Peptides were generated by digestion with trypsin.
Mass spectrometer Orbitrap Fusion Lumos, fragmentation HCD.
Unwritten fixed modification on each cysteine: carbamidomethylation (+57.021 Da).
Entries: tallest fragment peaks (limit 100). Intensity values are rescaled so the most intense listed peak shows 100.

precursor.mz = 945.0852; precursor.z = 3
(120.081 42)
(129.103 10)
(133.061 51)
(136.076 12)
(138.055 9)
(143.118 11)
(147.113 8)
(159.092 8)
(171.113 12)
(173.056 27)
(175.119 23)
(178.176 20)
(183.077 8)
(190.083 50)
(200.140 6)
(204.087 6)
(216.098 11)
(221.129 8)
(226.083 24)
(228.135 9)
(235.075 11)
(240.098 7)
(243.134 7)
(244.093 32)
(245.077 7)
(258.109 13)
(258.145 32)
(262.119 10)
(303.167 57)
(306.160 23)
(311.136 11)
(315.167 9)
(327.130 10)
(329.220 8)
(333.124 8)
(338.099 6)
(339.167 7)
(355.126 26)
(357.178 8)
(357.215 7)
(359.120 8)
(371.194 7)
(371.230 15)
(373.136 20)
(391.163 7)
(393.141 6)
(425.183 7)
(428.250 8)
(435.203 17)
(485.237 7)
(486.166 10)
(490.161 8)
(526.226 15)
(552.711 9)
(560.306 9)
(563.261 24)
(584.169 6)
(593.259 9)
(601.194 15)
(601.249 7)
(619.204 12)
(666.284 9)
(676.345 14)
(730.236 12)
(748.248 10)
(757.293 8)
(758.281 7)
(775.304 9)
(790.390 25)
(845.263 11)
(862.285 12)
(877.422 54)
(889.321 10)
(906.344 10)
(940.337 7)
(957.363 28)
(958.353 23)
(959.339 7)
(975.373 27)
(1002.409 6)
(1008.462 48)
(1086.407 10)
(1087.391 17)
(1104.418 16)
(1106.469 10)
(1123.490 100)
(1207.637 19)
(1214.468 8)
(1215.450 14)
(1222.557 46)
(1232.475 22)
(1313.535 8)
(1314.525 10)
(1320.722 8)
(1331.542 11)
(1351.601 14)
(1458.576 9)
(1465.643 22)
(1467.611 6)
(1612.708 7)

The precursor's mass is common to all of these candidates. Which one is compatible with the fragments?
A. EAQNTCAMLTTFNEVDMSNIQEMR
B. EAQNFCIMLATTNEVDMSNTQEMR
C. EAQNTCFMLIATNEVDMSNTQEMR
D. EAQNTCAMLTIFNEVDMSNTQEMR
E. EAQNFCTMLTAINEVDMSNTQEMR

Select A (EAQNTCAMLTTFNEVDMSNIQEMR).

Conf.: 0.99
Identified fragments: y1+ = 175.119; y2+ = 306.160; y3+ = 435.203; y4+ = 563.261; y5+ = 676.345; y6+ = 790.390; y7+ = 877.422; y8+ = 1008.462; y9+ = 1123.490; y10+ = 1222.557; y11+ = 1351.601; y12+ = 1465.643; y13+ = 1612.708; b7+ = 775.304; b8+ = 906.344; y9-NH3+ = 1106.469; b2-H2O+ = 183.077; b3-H2O+ = 311.136; b4-H2O+ = 425.183; b5-H2O+ = 526.226; b7-H2O+ = 757.293; b7-NH3+ = 758.281; b8-NH3+ = 889.321; b9-NH3+ = 1002.409; internal SNI = 315.167; internal TCA = 333.124; internal IQE = 371.194; internal FNE = 391.163; internal NIQE = 485.237; imm(F) = 120.081